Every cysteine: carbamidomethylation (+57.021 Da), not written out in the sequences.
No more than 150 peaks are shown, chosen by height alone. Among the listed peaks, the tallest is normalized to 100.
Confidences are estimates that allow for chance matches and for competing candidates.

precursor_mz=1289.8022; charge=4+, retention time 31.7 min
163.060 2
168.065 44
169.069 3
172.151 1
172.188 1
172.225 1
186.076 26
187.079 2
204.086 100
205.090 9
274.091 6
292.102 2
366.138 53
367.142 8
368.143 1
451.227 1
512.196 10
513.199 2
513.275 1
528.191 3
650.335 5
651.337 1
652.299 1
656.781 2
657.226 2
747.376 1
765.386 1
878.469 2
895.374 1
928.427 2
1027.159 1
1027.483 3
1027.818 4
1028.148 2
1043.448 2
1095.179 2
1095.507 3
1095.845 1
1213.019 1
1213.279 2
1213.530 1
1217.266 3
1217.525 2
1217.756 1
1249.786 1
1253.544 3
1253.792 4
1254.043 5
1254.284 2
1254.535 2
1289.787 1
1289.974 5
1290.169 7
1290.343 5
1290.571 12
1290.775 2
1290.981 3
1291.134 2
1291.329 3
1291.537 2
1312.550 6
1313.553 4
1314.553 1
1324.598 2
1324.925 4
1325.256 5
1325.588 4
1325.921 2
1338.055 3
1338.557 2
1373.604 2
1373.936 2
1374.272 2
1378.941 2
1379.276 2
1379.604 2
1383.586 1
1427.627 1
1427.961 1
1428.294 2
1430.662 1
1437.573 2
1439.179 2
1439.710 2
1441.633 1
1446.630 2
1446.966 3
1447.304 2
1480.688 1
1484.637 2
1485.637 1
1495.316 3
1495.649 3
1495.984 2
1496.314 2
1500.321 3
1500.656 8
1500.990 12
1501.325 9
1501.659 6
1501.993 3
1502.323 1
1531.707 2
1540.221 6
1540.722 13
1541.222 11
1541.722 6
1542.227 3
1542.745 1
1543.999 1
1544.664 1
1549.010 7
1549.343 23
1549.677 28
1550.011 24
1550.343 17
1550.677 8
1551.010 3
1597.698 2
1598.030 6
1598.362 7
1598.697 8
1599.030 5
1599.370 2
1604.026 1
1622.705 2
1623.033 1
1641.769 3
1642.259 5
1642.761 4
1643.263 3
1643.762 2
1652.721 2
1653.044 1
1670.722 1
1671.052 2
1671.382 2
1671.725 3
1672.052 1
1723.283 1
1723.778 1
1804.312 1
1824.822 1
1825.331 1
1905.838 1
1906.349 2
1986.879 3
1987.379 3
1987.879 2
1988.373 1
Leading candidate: AEIHGGSLINLTWTAPGDDYDHGTAHK with an N-glycan of about 2280 Da, composition not settled, strong, 90%
Observed mass: 5155.180 Da
Ions assigned: 168.065 -> HexNAc-2H2O, 169.069 -> HexNAc-2H2O isotope, 186.076 -> HexNAc-H2O, 187.079 -> HexNAc-H2O isotope, 204.086 -> HexNAc, 205.090 -> HexNAc isotope, 366.138 -> HexHexNAc, 367.142 -> HexHexNAc isotope, 368.143 -> HexHexNAc 2nd isotope, 451.227 -> b4, 512.196 -> HexHexNAcFuc, 513.199 -> HexHexNAcFuc isotope, 513.275 -> y5, 528.191 -> Hex2HexNAc, 650.335 -> y6, 651.337 -> y6 isotope, 652.299 -> b7, 656.781 -> y12^2, 747.376 -> b8-H2O, 765.386 -> b8, 878.469 -> b9, 928.427 -> y8, 1027.159 -> Y1^3, 1043.448 -> y9, 1312.550 -> y12, 1313.553 -> y12 isotope, 1314.553 -> y12 2nd isotope, 1383.586 -> y13, 1484.637 -> y14, 1485.637 -> y14 isotope, 1540.221 -> Y1^2, 1540.722 -> Y1^2 isotope, 1541.222 -> Y1^2 2nd isotope, 1541.722 -> Y1^2 3rd isotope, 1641.769 -> Y2^2, 1642.259 -> Y2^2 isotope, 1642.761 -> Y2^2 2nd isotope, 1643.263 -> Y2^2 3rd isotope, 1670.722 -> y15

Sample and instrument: enzyme=trypsin. Fragmented using HCD.